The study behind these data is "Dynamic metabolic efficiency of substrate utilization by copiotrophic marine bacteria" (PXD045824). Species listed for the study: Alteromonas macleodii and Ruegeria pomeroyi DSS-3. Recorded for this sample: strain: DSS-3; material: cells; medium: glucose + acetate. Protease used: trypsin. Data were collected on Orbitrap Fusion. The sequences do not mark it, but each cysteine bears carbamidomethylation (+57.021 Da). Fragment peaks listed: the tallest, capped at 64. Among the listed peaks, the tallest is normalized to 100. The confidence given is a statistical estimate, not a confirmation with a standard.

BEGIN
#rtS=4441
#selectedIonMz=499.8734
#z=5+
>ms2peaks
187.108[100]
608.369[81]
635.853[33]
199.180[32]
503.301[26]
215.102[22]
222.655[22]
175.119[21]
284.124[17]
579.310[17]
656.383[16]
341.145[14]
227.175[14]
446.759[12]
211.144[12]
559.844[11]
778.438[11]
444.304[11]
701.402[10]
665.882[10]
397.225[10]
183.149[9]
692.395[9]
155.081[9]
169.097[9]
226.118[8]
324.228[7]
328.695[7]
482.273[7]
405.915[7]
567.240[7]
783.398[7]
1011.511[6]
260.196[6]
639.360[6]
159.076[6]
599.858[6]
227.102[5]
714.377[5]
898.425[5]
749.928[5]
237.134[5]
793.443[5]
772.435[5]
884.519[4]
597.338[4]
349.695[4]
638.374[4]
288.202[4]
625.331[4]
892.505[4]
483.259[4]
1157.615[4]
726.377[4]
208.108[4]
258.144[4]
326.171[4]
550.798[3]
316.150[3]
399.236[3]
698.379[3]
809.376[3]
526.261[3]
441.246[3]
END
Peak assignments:
175.119 → y1
444.304 → y3
222.655 → y3^2
656.383 → y5
328.695 → y5^2
793.443 → y6
397.225 → y6^2
892.505 → y7
446.759 → y7^2
503.301 → y8^2
559.844 → y9^2
608.369 → y10^2
405.915 → y10^3
665.882 → y11^2
701.402 → y12^2
749.928 → y13^2
778.438 → y14^2
215.102 → b2
316.150 → b3
714.377 → b7
638.374 → y5-H2O
639.360 → y5-NH3
599.858 → y10-NH3^2
692.395 → y12-H2O^2
187.108 → a2
155.081 → int GP
159.076 → int TG
169.097 → int PA
183.149 → int PL-CO
199.180 → int LI-CO
211.144 → int PL
226.118 → int GPA
227.102 → int PE
227.175 → int LI
237.134 → int VH
258.144 → int VTG
284.124 → int PEG
324.228 → int PLI
326.171 → int DPL
341.145 → int NPE
399.236 → int GVKN
482.273 → int PDIR
567.240 → int PEGPAD
Candidate peptides: {"DVTGVKNPEGPADPLIVHPDIRR": "high, 99%"}
Molecular formula: C109H179N33O34
Monoisotopic mass: 2494.3292 Da
Precursor error: +0.6 ppm
Source protein: 3-methylmercaptopropionyl-CoA dehydrogenase (SPO2915, Q5LPD3)
Species: Ruegeria pomeroyi